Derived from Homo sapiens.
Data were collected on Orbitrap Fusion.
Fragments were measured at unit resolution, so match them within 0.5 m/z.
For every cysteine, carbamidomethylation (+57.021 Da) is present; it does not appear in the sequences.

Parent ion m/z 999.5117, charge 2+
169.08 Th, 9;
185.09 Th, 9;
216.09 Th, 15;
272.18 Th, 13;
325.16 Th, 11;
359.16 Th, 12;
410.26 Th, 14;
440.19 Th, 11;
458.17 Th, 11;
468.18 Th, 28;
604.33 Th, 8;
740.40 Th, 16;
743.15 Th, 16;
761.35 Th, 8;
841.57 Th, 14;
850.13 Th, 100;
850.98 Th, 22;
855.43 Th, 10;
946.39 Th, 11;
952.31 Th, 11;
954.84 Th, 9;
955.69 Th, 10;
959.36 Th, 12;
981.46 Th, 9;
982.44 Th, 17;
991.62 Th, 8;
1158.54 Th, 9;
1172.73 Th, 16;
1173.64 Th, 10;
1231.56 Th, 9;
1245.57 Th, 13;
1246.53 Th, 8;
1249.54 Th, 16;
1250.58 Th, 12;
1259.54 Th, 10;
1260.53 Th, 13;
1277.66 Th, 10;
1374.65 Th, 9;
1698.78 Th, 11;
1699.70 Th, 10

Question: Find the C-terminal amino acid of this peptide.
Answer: Arginine, i.e. R.

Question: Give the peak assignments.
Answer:
y1 185.09
y4 468.18
y5 604.33
y6 740.40
y7 855.43
y10 1158.54
y11 1245.57
y12 1374.65
y15 1698.78
y15^2 850.13
a2 272.18
y11 13C 1246.53
y15 13C 1699.70

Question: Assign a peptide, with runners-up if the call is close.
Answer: WLPVQESSTDDK(+8)K(+8)PGER(+10)
How sure: almost certain, 99%